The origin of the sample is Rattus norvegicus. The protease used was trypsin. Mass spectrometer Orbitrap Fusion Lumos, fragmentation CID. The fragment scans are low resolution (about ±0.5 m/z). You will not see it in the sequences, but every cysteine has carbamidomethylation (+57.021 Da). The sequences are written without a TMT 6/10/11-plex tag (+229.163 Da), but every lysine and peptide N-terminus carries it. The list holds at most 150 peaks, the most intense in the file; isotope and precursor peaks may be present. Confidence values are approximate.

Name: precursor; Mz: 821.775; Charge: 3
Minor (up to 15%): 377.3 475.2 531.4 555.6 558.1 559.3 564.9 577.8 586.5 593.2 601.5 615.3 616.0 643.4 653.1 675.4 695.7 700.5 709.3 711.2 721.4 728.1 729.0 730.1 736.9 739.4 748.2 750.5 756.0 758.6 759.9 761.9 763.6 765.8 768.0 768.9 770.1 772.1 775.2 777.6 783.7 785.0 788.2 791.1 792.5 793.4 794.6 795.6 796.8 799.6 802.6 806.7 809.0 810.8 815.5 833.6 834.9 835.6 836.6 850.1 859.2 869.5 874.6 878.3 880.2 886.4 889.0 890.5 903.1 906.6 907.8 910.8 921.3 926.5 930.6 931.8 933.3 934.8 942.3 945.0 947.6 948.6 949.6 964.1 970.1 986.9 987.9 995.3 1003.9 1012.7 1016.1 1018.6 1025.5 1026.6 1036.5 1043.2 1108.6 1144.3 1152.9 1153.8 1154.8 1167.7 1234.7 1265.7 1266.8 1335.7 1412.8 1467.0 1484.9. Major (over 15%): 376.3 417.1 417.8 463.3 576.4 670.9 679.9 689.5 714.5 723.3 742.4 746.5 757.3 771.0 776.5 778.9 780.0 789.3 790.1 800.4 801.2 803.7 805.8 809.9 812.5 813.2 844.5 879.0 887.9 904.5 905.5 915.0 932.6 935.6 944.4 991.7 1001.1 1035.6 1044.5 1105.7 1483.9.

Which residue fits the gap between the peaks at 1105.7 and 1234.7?
Here the gap is 129.0, a match for glutamate (E) with its residue mass of 129.0.

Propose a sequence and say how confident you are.
SMQVASASHTESLESLLSK (confidence 99%)

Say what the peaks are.
  376.3 y1
  377.3 y1 isotope
  463.3 y2
  564.9 b9(2+)
  576.4 y3
  615.3 b10(2+)
  670.9 b11-H2O(2+)
  675.4 b4
  679.9 b11(2+)
  689.5 y4
  714.5 b12-H2O(2+)
  723.3 b12(2+)
  736.9 y11(2+)
  746.5 b5
  771.0 b13-H2O(2+)
  776.5 y5
  777.6 y5 isotope
  844.5 b14(2+)
  879.0 b15-H2O(2+)
  887.9 b15(2+)
  904.5 b7
  905.5 y6
  906.6 y6 isotope
  935.6 b16-H2O(2+) or y16-H2O(2+)
  944.4 b16(2+) or y16(2+)
  1001.1 b17(2+)
  1018.6 y7
  1035.6 b18-H2O(2+)
  1044.5 b18(2+)
  1105.7 y8
  1234.7 y9
  1335.7 y10

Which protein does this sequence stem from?
Cytoskeleton-associated protein 4 (Ckap4, D3ZH41), residues 402 to 420.

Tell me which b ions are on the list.
b4, b5, b7, b9, b10, b11, b12, b14, b15, b17 and b18.

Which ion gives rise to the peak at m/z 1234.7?
Ion y9 is the peak at m/z 1234.7: the last 9 residues (ESLESLLSK), charge 1+.